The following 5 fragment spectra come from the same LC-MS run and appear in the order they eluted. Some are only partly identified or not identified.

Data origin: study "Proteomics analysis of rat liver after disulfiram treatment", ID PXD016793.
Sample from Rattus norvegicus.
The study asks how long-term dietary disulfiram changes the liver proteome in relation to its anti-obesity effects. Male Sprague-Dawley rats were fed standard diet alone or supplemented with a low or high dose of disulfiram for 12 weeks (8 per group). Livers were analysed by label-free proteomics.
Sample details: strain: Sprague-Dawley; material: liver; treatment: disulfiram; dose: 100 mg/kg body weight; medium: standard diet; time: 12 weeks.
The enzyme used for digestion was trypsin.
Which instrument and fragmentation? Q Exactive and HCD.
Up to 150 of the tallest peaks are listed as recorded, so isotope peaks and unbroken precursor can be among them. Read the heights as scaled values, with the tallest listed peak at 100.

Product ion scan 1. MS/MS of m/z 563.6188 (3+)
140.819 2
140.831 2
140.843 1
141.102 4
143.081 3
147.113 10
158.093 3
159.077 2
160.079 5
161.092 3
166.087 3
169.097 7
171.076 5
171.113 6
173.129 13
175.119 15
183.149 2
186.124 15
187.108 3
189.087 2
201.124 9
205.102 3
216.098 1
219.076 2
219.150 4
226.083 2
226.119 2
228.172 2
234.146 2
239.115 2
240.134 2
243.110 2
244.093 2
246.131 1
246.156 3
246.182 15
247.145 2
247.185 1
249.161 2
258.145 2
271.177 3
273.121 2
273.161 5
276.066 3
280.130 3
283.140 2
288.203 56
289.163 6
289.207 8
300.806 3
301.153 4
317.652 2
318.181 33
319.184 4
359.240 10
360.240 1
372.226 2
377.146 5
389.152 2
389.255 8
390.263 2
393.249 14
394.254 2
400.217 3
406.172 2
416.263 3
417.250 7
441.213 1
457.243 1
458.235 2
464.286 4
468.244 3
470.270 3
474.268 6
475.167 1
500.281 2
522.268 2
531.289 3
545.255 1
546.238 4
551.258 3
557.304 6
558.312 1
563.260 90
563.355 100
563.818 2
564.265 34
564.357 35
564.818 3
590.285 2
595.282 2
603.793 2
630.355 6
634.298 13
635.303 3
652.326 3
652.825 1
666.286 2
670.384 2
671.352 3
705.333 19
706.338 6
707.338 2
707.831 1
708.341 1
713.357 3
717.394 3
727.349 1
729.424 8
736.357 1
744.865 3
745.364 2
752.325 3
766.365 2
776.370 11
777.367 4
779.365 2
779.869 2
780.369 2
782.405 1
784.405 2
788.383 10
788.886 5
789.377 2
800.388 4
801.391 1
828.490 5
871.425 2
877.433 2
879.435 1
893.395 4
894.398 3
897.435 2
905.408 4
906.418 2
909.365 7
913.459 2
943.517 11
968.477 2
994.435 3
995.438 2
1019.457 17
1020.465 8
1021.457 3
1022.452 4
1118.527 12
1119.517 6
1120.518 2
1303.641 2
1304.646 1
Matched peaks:
175.119	y(1) +R
246.156	y(2) +A
359.240	y(3) +I
474.268	y(4) +D
634.298	y(5) +C(cam)
317.652	y(5)++
705.333	y(6) +A
776.370	y(7) +A
905.408	y(8) +E
1019.457	y(9) +N
1118.527	y(10) +V
1303.641	y(11) +K(cam)
652.326	y(11)++
744.865	y(13)++ +GQ
788.383	y(14)++ +S
201.124	b(2) +IS
258.145	b(3) +G
670.384	b(6) +QK(cam)V
457.243	b(8)++ +NE
158.093	y(1)-NH3
551.258	y(10)-NH3++
736.357	y(13)-NH3++
779.869	y(14)-NH3++
240.134	b(3)-H2O
173.129	a(2)
273.121	SGQ internal
389.152	C(cam)DI internal
458.235	SGQK(cam) internal
470.270	GQK(cam)V internal
360.240	y(3) isotope
635.303	y(5) isotope
652.825	y(11)++ isotope
706.338	y(6) isotope
707.338	y(6) 2nd isotope
708.341	y(6) 3rd isotope
745.364	y(13)++ isotope
777.367	y(7) isotope
780.369	y(14)-NH3++ isotope
788.886	y(14)++ isotope
906.418	y(8) isotope
1020.465	y(9) isotope
1304.646	y(11) isotope
Likeliest peptide: ISGQK(cam)VNEAAC(cam)DIAR (highly likely)
Intensity explained: 24%
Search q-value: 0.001

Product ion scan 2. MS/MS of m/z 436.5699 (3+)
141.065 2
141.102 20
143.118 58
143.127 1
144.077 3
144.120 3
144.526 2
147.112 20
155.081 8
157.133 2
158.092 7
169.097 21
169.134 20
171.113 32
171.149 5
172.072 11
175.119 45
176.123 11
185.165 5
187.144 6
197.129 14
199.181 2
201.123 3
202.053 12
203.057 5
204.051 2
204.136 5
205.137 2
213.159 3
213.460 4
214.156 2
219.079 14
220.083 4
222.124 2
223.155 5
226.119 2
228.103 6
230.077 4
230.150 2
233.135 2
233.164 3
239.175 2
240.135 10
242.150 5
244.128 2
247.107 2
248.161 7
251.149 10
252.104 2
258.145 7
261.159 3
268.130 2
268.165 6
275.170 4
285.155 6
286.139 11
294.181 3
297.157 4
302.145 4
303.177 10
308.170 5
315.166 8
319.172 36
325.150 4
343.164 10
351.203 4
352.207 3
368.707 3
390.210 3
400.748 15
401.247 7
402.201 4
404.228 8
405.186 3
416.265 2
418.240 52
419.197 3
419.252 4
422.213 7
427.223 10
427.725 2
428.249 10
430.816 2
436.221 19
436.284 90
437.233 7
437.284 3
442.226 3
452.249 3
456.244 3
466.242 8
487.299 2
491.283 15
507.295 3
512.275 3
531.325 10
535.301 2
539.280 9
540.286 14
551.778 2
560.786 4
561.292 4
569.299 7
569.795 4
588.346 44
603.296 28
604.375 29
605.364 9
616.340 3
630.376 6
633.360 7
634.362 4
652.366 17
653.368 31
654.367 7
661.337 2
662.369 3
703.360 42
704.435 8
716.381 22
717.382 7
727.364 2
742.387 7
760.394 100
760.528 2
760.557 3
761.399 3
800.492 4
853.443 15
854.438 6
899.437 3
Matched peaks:
175.119	y(1) +R
303.177	y(2) +Q
466.242	y(3) +Y
603.296	y(4) +H
716.381	y(5) +L
853.443	y(6) +H
427.223	y(6)++
512.275	y(8)++ +GI
569.299	y(9)++ +N
171.113	b(2) +AV
285.155	b(3) +N
158.092	y(1)-NH3
560.786	y(9)-NH3++
268.130	b(3)-NH3
325.150	b(4)-NH3
143.118	a(2)
308.170	GIH internal
422.213	NGIH internal
144.120	a(2) isotope
176.123	y(1) isotope
427.725	y(6)++ isotope
561.292	y(9)-NH3++ isotope
717.382	y(5) isotope
Likeliest peptide: AVNGIHLHYQR (almost certain)
Intensity explained: 23%
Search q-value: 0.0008
Source protein: Biphenyl hydrolase like (Bphl, F7FBS0)
Taxon: Rattus norvegicus

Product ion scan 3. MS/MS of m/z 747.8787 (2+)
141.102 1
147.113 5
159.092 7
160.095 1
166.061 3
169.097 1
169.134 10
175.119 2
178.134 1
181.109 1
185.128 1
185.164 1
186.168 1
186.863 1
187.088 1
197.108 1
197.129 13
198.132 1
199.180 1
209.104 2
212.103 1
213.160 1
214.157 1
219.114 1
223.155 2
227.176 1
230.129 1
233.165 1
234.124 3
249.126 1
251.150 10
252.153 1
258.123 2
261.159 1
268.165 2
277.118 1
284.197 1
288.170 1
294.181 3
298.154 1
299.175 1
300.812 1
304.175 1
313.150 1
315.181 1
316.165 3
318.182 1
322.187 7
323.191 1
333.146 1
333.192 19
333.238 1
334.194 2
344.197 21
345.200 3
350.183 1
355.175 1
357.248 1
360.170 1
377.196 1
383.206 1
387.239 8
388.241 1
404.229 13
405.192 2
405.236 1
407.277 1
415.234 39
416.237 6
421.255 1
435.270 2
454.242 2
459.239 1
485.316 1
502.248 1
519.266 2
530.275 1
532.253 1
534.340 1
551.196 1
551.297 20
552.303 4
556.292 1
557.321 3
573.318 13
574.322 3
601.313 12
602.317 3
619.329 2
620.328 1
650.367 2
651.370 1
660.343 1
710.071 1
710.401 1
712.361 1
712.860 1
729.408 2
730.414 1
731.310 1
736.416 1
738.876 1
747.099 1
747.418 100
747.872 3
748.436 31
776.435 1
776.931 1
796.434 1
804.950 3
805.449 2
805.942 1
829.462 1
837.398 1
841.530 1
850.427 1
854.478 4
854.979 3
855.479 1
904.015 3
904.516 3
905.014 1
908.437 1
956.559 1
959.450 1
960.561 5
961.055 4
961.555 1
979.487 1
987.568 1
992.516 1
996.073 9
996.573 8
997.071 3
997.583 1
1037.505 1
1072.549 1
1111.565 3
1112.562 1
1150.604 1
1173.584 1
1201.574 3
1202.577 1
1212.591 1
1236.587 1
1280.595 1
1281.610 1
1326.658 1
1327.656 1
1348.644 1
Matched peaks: none made
Likeliest peptide: none found

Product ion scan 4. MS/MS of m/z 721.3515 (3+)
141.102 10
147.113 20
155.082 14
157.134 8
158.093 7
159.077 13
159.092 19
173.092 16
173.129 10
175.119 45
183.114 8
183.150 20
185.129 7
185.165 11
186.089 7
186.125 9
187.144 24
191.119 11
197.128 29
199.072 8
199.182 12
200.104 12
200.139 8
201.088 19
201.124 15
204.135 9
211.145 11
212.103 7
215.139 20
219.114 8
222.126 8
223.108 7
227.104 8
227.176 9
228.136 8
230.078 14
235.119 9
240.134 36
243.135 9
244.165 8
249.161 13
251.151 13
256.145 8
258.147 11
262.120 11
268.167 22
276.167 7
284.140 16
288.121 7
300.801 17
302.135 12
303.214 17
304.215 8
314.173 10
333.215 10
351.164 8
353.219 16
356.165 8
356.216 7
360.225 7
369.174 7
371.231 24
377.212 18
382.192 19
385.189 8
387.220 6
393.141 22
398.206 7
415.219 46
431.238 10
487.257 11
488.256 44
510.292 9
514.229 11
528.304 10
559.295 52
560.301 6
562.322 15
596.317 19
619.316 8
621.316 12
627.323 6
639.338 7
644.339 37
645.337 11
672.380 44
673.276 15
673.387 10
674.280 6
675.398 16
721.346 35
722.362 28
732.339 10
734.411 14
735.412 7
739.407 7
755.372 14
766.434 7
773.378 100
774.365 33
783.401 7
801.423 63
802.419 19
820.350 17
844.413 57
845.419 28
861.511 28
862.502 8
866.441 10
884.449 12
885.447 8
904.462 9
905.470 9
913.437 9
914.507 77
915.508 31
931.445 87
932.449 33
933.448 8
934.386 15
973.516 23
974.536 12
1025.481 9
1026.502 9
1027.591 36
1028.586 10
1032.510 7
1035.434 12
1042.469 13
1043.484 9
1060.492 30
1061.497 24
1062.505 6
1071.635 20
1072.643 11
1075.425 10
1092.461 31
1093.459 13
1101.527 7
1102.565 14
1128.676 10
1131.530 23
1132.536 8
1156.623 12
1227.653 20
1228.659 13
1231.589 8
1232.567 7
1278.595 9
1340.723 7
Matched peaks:
175.119	y(1) +R
276.167	y(2) +T
377.212	y(3) +T
644.339	y(6) +D(-h2o)GL
773.378	y(7) +E
844.413	y(8) +A
931.445	y(9) +S
1060.492	y(10) +E
1131.530	y(11) +A
1278.595	y(12) +F
258.147	b(2) +EK
371.231	b(3) +L
884.449	b(7)
1102.565	b(9) +FA
1231.589	b(10) +E
158.093	y(1)-NH3
755.372	y(7)-H2O
913.437	y(9)-H2O
1042.469	y(10)-H2O
240.134	b(2)-H2O
353.219	b(3)-H2O
866.441	b(7)-H2O
288.121	AES internal
385.189	PWT internal
514.229	PWTE internal
732.339	PWTEFA internal
159.092	Imm-W
645.337	y(6) isotope
845.419	y(8) isotope
885.447	b(7) isotope
932.449	y(9) isotope
933.448	y(9) 2nd isotope
1061.497	y(10) isotope
1062.505	y(10) 2nd isotope
1132.536	y(11) isotope
Likeliest peptide: EKLPWTEFAESAED(-h2o)GLTTR (more likely than not)

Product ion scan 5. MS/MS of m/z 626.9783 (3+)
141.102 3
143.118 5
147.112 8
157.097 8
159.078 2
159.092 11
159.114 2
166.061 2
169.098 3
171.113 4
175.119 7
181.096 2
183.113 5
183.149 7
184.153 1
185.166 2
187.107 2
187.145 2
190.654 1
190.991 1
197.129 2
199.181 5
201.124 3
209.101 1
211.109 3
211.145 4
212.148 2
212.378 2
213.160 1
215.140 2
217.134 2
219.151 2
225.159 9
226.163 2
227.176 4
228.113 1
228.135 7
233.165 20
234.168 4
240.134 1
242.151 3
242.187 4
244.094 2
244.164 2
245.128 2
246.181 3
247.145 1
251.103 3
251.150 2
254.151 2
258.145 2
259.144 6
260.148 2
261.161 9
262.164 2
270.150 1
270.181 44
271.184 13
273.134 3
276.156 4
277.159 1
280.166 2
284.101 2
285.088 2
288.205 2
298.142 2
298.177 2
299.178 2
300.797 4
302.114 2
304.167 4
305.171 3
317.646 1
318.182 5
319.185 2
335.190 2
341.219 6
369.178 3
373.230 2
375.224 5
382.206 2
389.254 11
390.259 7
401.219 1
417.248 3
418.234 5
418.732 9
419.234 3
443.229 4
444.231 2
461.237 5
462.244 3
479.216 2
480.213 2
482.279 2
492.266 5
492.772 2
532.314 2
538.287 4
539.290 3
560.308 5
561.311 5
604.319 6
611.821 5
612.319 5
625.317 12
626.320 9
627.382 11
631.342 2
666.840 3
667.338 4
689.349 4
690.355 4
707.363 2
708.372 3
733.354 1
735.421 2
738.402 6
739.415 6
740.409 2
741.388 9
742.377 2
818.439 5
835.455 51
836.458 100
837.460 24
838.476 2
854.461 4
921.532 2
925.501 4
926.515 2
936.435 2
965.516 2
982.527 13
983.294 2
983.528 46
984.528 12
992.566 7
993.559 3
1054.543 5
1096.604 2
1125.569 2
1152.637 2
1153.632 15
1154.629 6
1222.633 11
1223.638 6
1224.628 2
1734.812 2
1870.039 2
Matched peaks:
175.119	y(1) +R
288.205	y(2) +I
604.319	y(4) +NW(ox)
741.388	y(5) +H
854.461	y(6) +I
925.501	y(7) +A
1054.543	y(8) +E
1125.569	y(9) +A
1222.633	y(10) +P
611.821	y(10)++
733.354	y(12)++ +DQ
228.135	b(2) +IN
666.840	y(11)-H2O++
667.338	y(11)-NH3++
211.109	b(2)-NH3
936.435	b(8)-H2O
159.092	Imm-W
612.319	y(10)++ isotope
1223.638	y(10) isotope
Likeliest peptide: INWDQPAEAIHNW(ox)IR (about even)